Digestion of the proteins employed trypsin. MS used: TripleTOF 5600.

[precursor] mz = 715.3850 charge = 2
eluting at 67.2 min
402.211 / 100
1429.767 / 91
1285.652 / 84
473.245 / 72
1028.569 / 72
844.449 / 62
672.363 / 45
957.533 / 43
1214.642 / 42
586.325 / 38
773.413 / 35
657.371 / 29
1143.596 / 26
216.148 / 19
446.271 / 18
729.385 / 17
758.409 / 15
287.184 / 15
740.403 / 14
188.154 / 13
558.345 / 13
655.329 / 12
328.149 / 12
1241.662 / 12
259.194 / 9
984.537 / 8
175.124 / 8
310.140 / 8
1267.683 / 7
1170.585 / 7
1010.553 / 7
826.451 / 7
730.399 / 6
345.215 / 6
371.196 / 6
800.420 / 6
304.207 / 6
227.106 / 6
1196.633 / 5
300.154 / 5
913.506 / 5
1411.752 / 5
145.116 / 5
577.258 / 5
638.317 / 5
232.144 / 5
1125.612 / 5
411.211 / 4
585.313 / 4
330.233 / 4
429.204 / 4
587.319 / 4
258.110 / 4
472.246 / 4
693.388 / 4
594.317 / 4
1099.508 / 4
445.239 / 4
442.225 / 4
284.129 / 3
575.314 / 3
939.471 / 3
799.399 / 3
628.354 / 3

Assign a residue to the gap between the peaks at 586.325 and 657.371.
That is a gap of 71.046, so it matches alanine (A) (residue mass 71.037).

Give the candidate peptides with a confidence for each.
(+144.10)-AADALATPETIGR [confident]

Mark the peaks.
402.211: b3; 1429.767: precursor; 473.245: b4; 1028.569: y10; 844.449: y8; 672.363: y6; 957.533: y9; 1214.642: y12; 586.325: b5; 773.413: y7; 657.371: b6; 1143.596: y11; 216.148: b1; 446.271: y4; 758.409: b7; 287.184: b2; 740.403: b7-H2O; 188.154: a1; 655.329: y6-NH3; 328.149: internal-TPE; 259.194: a2; 310.140: internal-TPE-H2O; 1010.553: y10-H2O; 826.451: y8-H2O; 1196.633: y12-H2O; 300.154: internal-DAL; 232.144: y2; 258.110: internal-ADA; 575.314: y5